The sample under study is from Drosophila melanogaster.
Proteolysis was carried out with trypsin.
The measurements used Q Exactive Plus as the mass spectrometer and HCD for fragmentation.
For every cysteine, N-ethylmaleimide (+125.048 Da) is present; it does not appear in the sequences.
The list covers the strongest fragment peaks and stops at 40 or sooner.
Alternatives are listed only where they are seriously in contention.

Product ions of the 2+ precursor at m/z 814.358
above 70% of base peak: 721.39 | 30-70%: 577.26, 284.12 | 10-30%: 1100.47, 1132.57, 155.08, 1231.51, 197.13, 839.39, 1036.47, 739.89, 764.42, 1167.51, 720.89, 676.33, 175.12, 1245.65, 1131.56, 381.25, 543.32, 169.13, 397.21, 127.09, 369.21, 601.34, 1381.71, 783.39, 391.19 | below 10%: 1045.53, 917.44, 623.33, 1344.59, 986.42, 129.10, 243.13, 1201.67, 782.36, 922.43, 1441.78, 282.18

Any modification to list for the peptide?
Yes. Reportable: oxidation on M7.

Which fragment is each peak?
  127.09 a2
  155.08 b2
  175.12 y1
  284.12 b3
  369.21 a4
  391.19 y3
  397.21 b4
  577.26 y5
  676.33 y6
  782.36 precursor-CH4SO(2+)
  839.39 y7
  922.43 y8-CH4SO
  986.42 y8
  1036.47 y9-CH4SO
  1100.47 y9
  1167.51 y10-CH4SO
  1231.51 y10
  1344.59 y11

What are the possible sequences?
GPELMNM(ox)YVGESER
Probability correct: 0.99
Other candidates: -

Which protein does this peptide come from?
Smallminded, isoform A (smid, Q9VS62), residues 729 to 742.

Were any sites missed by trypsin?
It has none.

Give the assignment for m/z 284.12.
The peak at m/z 284.12 is the ion b3, which here means the first 3 residues (GPE), charge 1+.